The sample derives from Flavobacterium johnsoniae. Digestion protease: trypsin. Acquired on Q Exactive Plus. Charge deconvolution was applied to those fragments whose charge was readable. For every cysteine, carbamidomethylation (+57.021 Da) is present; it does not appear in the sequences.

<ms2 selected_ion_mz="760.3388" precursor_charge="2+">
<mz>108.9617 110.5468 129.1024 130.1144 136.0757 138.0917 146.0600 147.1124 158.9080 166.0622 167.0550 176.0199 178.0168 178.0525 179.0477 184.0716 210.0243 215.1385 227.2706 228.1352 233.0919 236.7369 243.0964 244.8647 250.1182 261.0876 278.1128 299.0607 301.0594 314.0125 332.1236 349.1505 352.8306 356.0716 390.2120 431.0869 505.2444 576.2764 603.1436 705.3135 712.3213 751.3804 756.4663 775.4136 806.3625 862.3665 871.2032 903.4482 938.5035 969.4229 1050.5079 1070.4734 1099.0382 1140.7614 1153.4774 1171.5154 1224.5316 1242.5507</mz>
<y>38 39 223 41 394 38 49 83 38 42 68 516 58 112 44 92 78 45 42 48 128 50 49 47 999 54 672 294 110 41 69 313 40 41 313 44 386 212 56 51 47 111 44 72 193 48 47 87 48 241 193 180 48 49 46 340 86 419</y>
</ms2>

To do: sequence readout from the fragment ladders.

Precursor neutral mass is 1518.663 Da (m/z 760.3388, charge state 2+).

Reading the y ions from the C-terminus, with water plus a proton (19.018) as the start:
y1 147.1124: +128.0946 = K
y3 390.2120: +243.0996 = possibly D + Q, or E + N, or G + W (order not shown)
y4 505.2444: +115.0324 = a mass that would fit D
y5 576.2764: +71.0320 = A
y6 705.3135: +129.0371 = E
y7 806.3625: +101.0490 = T
y8 969.4229: +163.0604 = Y
y9 1070.4734: +101.0505 = T
y10 1171.5154: +101.0420 = T
y11 1242.5507: +71.0353 = A
MH+ exceeds the last y ion by 277.12, corresponding to possibly N + Y (order not shown)

b ladder, starting at 1.007 for a proton, read from the N-terminus:
b2 278.1128: +277.1055 = possibly N + Y (order not shown)
b3 349.1505: +71.0377 = A

What the steps support is [gap 277.1055]ATTYTEA[gap 115.0324][gap 243.0996]K; they leave the rest open.

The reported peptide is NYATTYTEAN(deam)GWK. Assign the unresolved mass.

- NY: calculated 277.106, observed 277.1055
- N(deam): calculated 115.027, observed 115.0324
- GW: calculated 243.101, observed 243.0996
Its calculated mass is 1518.663 Da, and the precursor gives 1518.663.

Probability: 0.99
Peak annotations:
129.1024  y1-H2O
136.0757  imm(Y)
147.1124  y1
250.1182  a2
261.0876  b2-NH3
278.1128  b2
332.1236  b3-NH3
349.1505  b3
390.2120  y3
505.2444  y4
576.2764  y5
705.3135  y6
806.3625  y7
969.4229  y8
1070.4734  y9
1171.5154  y10
1224.5316  y11-H2O
1242.5507  y11